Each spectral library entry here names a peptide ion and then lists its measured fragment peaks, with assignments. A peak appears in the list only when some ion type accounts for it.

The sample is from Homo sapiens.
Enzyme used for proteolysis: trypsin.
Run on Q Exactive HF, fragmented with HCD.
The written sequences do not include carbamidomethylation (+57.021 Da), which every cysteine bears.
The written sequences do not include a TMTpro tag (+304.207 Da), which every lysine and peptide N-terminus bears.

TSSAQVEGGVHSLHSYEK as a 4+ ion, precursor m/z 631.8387
101.072 , 392 immonium Q
102.055 , 114 immonium E
110.072 , 619 immonium H
136.076 , 64 immonium Y
200.103 , 118 internal AQ
225.098 , 108 internal HS
229.119 , 83 internal VE
305.214 , 122 cleaved tag
338.182 , 85 internal HSL
351.177 , 51 internal GGVH
406.262 , 126 b1+
451.321 , 427 y1+
493.294 , 135 b2+
552.334 , 61 a3+
562.316 , 594 b3-H2O+
562.358 , 55 y2-H2O+
580.322 , 767 b3+
580.366 , 235 y2+
623.368 , 204 a4+
643.841 , 48 y8-H2O++
651.364 , 836 b4+
652.849 , 143 y8++
722.872 , 58 b12++
730.896 , 85 y10++
743.429 , 285 y3+
751.427 , 153 a5+
759.408 , 168 y11++
779.423 , 1000 b5+
812.446 , 57 y4-H2O+
814.924 , 140 y12-H2O++
823.930 , 172 y12++
824.430 , 233 y12++ M+1
830.461 , 496 y4+
873.461 , 122 y13++
878.488 , 91 b6+
967.520 , 302 y5+
1007.525 , 66 b7+
1080.603 , 88 y6+
1167.635 , 129 y7+
Confidence in the match: 99%

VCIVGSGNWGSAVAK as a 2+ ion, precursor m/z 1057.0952
159.092 , 86 immonium W
305.215 , 536 cleaved tag
376.288 , 362 a1+
404.283 , 904 b1+
451.321 , 920 y1+
522.358 , 1000 y2+
536.320 , 113 a2+
564.315 , 802 b2+
621.427 , 345 y3+
649.403 , 276 a3+
677.399 , 859 b3+
692.464 , 226 y4+
748.473 , 79 a4+
776.468 , 664 b4+
779.496 , 175 y5+
833.489 , 246 b5+
836.518 , 402 y6+
892.528 , 54 a6+
920.523 , 180 b6+
977.540 , 81 b7+
1022.596 , 196 y7+
1048.579 , 79 precursor-NH3++
1063.587 , 45 a8+
1091.584 , 330 b8+
1136.634 , 46 y8+
1193.668 , 136 y9+
1249.676 , 110 a9+
1277.659 , 112 b9+
1280.693 , 87 y10+
1334.685 , 68 b10+
1337.717 , 350 y11+
1421.712 , 104 b11+
1436.791 , 150 y12+
1492.757 , 97 b12+
1591.827 , 121 b13+
1662.855 , 68 b14+
1709.899 , 86 y14+
Confidence in the match: 99%